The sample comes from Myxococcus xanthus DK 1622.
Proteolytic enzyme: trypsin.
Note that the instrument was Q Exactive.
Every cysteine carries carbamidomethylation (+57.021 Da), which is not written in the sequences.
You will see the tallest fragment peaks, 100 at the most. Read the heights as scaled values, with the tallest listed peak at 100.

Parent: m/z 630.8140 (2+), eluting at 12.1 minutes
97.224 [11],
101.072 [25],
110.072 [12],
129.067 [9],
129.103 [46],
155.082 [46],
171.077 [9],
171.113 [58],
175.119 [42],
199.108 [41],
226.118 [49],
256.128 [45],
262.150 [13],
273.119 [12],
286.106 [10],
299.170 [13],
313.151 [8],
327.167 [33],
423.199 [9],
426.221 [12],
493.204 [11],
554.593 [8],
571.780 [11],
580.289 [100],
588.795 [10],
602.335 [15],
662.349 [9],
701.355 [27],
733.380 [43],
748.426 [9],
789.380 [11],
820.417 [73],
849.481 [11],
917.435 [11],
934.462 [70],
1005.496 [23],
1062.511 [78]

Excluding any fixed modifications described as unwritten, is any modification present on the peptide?
None to report.

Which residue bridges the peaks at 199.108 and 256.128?
The residue matching the gap of 57.020 is glycine (G), residue mass 57.021.

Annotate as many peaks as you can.
175.119 [y1 +R]; 262.150 [y2 +S]; 733.380 [y7]; 820.417 [y8 +S]; 934.462 [y9 +N]; 1005.496 [y10 +A]; 1062.511 [y11 +G]; 580.289 [y12^2 +P]; 199.108 [b2 +TP]; 256.128 [b3 +G]; 327.167 [b4 +A]; 917.435 [y9-17]; 571.780 [y12-17^2]; 423.199 [b5-18]; 171.113 [a2]; 299.170 [a4]; 101.072 [int GA-28]; 129.067 [int GA]; 155.082 [int PG]; 226.118 [int PGA]; 273.119 [int ANS]

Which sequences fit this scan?
TPGANSTPSSVSR (very strong, 99%)

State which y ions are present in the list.
y1, y2, y7, y8, y9, y10, y11 and y12.

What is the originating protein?
Oxidoreductase, short-chain dehydrogenase/reductase family (MXAN_1520, Q1DC51), residues 148 to 160.